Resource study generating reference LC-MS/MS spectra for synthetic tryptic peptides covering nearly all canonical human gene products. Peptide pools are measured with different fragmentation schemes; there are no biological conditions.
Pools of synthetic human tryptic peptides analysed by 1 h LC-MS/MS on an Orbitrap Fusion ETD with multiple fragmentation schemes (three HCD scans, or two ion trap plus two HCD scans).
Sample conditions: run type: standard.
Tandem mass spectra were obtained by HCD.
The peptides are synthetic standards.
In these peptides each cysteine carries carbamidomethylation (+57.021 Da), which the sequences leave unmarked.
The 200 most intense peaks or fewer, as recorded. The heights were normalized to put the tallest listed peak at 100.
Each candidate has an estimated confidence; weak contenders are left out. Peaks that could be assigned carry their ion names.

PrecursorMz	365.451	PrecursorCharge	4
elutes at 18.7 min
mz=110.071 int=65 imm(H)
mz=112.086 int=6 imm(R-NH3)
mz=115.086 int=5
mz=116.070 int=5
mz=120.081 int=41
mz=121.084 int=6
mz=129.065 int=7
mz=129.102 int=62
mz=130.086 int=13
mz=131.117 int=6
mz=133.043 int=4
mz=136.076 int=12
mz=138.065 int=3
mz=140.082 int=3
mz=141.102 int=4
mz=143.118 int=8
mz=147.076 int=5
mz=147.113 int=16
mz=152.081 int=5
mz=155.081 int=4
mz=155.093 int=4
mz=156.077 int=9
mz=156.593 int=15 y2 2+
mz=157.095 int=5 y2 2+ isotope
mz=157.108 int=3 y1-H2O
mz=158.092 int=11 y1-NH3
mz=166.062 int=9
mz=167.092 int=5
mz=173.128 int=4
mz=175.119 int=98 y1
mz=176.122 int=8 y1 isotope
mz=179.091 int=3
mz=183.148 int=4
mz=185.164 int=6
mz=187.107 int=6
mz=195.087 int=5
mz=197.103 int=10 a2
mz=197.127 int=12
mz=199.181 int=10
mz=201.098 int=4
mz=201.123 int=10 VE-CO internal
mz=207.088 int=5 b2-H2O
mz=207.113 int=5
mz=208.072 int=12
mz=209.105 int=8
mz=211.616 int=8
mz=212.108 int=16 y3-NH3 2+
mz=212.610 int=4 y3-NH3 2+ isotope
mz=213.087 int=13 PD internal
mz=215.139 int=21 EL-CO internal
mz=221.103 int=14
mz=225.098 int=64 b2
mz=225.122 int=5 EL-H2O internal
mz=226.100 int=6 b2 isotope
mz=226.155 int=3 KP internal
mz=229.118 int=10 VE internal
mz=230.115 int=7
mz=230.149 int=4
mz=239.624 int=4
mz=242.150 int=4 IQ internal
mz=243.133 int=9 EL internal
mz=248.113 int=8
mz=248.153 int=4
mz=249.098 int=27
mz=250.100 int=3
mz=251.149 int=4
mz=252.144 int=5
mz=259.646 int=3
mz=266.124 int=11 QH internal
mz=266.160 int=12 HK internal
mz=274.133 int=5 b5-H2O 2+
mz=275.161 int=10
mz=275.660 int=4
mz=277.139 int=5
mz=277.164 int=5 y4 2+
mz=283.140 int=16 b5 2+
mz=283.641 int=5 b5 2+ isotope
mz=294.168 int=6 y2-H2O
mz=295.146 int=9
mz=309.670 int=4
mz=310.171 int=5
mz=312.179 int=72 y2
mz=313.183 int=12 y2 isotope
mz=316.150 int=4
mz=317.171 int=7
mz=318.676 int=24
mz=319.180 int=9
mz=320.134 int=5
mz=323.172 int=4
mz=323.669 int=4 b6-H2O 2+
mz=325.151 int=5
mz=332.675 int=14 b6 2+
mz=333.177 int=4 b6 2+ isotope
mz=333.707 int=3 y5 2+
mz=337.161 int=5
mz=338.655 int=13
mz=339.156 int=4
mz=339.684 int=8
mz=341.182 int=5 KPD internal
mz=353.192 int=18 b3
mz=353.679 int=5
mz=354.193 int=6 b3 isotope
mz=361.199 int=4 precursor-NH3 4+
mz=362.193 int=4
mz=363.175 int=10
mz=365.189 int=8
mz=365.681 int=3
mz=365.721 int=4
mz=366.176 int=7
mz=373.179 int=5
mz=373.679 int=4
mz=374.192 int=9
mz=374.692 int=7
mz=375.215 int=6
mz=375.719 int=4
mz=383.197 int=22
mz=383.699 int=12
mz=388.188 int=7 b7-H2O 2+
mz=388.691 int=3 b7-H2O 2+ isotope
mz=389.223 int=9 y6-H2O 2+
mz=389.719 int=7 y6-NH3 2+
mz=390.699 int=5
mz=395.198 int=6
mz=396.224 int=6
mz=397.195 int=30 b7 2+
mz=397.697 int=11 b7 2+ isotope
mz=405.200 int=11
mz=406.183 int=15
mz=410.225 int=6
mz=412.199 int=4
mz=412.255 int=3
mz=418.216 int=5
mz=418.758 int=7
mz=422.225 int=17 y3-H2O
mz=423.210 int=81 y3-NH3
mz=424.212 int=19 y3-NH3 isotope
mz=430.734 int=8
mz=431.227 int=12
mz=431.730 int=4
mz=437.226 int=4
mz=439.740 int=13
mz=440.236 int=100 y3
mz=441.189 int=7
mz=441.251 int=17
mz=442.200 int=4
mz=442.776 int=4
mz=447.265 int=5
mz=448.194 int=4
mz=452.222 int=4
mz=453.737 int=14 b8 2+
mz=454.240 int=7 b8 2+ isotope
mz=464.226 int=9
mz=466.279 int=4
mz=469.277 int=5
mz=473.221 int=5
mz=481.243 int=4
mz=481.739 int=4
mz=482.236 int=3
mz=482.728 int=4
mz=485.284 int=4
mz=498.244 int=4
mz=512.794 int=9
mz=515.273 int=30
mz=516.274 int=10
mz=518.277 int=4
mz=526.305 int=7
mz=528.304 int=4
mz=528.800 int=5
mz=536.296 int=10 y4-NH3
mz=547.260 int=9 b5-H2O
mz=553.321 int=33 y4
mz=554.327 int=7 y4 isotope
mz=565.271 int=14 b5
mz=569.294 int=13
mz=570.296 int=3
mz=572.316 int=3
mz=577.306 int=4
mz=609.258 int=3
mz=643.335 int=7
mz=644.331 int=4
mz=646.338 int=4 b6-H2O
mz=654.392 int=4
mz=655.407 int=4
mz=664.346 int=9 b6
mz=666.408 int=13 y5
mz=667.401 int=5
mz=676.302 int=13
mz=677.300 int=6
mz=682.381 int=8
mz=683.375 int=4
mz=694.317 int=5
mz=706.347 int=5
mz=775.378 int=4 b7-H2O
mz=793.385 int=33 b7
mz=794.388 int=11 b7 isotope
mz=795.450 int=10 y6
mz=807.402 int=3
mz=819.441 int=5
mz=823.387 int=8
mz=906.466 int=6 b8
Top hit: SHKPDVELIQHR - 99%
Modifications: none; Backbone bonds with an ion: 9 of 11; Measured neutral mass: 1457.775 Da